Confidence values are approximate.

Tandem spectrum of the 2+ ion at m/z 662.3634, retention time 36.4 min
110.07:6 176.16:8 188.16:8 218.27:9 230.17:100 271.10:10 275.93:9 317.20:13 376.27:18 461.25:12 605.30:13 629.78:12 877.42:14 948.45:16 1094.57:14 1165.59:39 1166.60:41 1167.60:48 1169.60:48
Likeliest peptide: [+229.1629]-SGSGSGGASAK[+229.1629]
Certainty: 99%
Next best: none
Modified residues: a TMT 6/10/11-plex tag on the N-terminus and a TMT 6/10/11-plex tag on K11; Monoisotopic mass: 1322.7196 Da; Precursor error: -5.5 ppm; Explained intensity: 42%; Observed mass: 1322.712 Da; Order not fixed by the main ion series: G2-S3, G4-S5, G6-S9
Labelled peaks:
* 230.17 = cleaved tag
* 317.20 = b1
* 376.27 = y1
* 461.25 = b3
* 605.30 = b5
* 877.42 = b9
* 948.45 = b10

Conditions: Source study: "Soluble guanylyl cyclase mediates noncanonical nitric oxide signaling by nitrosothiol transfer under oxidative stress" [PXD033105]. Species listed for the study: Mus musculus and Rattus norvegicus. Digest: trypsin. What were the spectra measured on? Q Exactive HF.